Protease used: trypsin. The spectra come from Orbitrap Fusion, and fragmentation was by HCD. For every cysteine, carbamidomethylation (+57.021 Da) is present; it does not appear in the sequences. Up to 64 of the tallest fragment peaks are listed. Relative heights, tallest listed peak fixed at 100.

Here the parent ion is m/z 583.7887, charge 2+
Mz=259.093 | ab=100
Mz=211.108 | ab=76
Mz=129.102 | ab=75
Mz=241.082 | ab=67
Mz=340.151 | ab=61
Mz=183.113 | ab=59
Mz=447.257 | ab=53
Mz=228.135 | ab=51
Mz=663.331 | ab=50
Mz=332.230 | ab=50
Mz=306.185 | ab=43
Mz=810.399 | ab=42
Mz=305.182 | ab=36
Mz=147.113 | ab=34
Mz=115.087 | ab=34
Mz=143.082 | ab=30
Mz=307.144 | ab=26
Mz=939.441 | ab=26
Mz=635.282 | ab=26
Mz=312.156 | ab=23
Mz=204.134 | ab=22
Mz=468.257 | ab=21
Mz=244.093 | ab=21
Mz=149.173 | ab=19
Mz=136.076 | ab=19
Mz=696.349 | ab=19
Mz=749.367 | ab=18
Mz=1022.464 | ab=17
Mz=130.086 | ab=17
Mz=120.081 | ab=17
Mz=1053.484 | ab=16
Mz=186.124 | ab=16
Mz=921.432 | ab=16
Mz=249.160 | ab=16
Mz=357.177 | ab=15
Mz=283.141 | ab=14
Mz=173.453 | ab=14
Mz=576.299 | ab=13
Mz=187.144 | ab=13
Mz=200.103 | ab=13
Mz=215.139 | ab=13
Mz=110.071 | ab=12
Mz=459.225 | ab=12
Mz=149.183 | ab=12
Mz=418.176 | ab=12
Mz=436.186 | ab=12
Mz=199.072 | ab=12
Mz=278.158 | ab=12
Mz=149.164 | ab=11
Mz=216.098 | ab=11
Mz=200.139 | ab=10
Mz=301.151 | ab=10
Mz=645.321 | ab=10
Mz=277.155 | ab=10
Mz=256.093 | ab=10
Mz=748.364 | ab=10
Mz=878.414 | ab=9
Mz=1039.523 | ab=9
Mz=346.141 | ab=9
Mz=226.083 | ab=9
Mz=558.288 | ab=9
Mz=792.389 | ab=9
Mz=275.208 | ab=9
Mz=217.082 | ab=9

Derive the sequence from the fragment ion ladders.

The 2+ precursor at m/z 583.7887 corresponds to a neutral mass of 1165.563 Da.

y series (read from the C-terminus; start 19.018, water plus a proton):
y1 147.113: +128.095 = K
y2 275.208: +128.095 = K
y3 332.230: +57.022 = G
y4 447.257: +115.027 = a gap consistent with D
y5 576.299: +129.042 = E
y6 663.331: +87.032 = S
y7 810.399: +147.068 = F
y8 939.441: +129.042 = E
y9 1053.484: +114.043 = N
From the last y ion up to MH+: 113.09 = L/I

b-ion series, N-terminus onward, starting at 1.007 (a proton):
b2 228.135: +227.128 = a gap that fits A + R, or L/I + N, or Q + V (order open)
b3 357.177: +129.042 = E

Combined: LNEFSE(115.027 Da)GKK. These steps give only the mass of each gap. L stands for leucine or isoleucine, which have the same mass.

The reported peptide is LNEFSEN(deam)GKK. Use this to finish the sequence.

N(deam) accounts for the 115.027 gap (calc. 115.027).
Peptide mass: 1165.562 Da (calculated).

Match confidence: confident
Fragment annotation: y1 (147.113), y2 (275.208), y3 (332.230), y4 (447.257), y5 (576.299), y6 (663.331), y7 (810.399), y8 (939.441), y9 (1053.484), b2 (228.135), b3 (357.177), y1-H2O (129.102), y1-NH3 (130.086), y5-H2O (558.288), y6-H2O (645.321), y7-H2O (792.389), y8-H2O (921.432), b2-NH3 (211.108), b3-NH3 (340.151), a2 (200.139), int. N(deam)GK (301.151), Imm-F (120.081)